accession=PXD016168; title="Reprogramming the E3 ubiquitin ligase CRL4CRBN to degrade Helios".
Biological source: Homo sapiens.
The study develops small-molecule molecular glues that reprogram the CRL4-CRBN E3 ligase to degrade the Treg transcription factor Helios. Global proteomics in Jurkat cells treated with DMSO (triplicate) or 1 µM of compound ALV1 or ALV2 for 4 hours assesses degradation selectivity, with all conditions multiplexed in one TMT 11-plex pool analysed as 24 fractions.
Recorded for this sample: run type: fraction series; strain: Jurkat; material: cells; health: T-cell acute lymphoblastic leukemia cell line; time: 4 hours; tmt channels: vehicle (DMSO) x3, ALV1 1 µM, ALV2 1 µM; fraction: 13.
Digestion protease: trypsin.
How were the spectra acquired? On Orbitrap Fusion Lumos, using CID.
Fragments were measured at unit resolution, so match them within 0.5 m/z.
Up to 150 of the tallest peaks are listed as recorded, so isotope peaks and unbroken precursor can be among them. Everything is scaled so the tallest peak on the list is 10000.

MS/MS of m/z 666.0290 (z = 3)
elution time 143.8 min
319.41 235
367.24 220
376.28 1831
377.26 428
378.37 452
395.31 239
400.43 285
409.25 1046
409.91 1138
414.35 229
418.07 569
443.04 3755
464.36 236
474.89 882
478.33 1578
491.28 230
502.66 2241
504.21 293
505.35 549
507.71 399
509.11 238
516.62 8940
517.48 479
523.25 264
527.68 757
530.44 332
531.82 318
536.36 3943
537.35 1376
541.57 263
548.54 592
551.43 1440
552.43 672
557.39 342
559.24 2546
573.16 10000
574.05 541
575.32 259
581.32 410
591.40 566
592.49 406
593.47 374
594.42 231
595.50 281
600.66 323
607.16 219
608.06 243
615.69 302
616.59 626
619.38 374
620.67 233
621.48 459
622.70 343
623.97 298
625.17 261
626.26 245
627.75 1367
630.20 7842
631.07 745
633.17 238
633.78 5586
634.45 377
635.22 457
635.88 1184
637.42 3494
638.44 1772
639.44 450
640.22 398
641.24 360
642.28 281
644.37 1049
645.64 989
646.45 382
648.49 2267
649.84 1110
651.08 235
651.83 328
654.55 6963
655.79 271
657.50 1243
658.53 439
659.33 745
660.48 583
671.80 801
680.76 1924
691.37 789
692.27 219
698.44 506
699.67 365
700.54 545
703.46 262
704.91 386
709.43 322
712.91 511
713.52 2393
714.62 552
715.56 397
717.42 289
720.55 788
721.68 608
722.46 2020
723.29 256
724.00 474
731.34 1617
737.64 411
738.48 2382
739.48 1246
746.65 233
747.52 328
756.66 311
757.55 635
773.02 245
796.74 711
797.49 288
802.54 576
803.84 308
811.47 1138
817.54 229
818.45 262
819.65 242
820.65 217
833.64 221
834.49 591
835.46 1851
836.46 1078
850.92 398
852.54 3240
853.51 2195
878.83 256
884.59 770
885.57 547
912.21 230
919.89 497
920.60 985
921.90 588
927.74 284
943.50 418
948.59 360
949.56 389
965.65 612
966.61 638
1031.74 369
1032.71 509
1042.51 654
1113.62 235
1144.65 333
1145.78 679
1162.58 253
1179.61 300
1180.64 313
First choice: [TMT6plex]-ALHFGEFLNTTC[Carbamidomethyl]K[TMT6plex]
Match confidence: very high
Modified residues: a TMT 6/10/11-plex tag on the N-terminus, carbamidomethylation on C12 and a TMT 6/10/11-plex tag on K13
Molecular formula: C85[13C]8H144N20[15N]2O24S
Calculated mass: 1995.0654 Da
Backbone bonds with an ion: 10 of 12
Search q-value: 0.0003
Protein match: Maestro heat-like repeat-containing protein family member 1 (MROH1, Q8NDA8)
Residues: 1543-1555
Taxon: Homo sapiens
Observed mass: 1995.065 Da
Residues whose order the peaks leave open: A1-L2, G5-E6
Peak assignments: 573.16 -> b8(2+), 516.62 -> b7(2+), 630.20 -> b9(2+), 536.36 -> y2, 443.04 -> b6(2+), 637.42 -> y3, 852.54 -> y5, 738.48 -> y4, 853.51 -> y5 M+1, 680.76 -> b10(2+), 835.46 -> y5-NH3, 376.28 -> y1, 638.44 -> y3 M+1, 731.34 -> b11(2+), 551.43 -> b3, 537.35 -> y2 M+1, 739.48 -> y4 M+1, 649.84 -> y9(2+), 836.46 -> y5-NH3 M+1, 884.59 -> b6, 552.43 -> b3 M+1, 965.65 -> y6, 885.57 -> b6 M+1, 698.44 -> b4, 377.26 -> y1 M+1, 1144.65 -> b8, 414.35 -> b2